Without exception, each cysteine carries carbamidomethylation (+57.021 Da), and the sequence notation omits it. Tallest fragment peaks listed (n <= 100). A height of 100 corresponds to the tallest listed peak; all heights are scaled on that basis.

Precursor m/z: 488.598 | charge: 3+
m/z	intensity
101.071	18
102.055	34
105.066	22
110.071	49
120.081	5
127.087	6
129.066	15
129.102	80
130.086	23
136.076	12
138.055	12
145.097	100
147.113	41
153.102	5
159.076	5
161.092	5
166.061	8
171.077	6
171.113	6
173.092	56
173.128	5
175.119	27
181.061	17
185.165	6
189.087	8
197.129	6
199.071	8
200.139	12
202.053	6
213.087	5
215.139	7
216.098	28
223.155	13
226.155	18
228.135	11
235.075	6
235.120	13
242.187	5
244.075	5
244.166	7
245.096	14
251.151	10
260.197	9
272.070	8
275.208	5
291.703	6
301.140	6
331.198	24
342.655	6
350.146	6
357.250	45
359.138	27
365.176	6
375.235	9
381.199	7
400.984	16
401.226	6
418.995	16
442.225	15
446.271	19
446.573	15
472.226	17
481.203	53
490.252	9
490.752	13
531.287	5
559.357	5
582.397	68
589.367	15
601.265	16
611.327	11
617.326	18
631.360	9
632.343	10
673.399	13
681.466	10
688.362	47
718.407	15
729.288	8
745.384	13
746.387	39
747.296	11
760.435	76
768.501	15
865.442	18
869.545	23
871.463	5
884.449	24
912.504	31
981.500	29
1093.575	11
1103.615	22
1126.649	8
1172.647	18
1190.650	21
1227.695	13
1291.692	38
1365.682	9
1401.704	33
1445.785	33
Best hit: TATSSM(ox)TSVPKPLK 0.80; else TSTSSMTSVPKPLK 0.20
Observed mass: 1462.772 Da
Matched peaks (best match): 129.102 is y1-H2O | 130.086 is y1-NH3 | 145.097 is a2 | 147.113 is y1 | 173.092 is b2 | 242.187 is y2-H2O | 260.197 is y2 | 291.703 is y5^2 | 357.250 is y3 | 582.397 is y5 | 681.466 is y6 | 768.501 is y7 | 869.545 is y8 | 1103.615 is y10 | 1126.649 is y11-CH4SO | 1190.650 is y11 | 1227.695 is y12-CH4SO | 1291.692 is y12

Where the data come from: Sample source (organism): Nicotiana benthamiana. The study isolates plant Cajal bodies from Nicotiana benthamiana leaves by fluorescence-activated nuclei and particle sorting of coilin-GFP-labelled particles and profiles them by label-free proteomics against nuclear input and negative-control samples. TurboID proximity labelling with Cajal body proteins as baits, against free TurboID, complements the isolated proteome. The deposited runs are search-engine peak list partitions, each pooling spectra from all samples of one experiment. Conditions of this sample: material: leaf nuclear fractions and isolated Cajal bodies; extract: fluorescence-activated sorted nuclei and particles, crosslink reversed; method: label-free, Orbitrap Exploris 480, top20 HCD; pooled peak list. Digest: trypsin. Where isotope peaks gave a fragment's charge, it was converted to its singly charged m/z.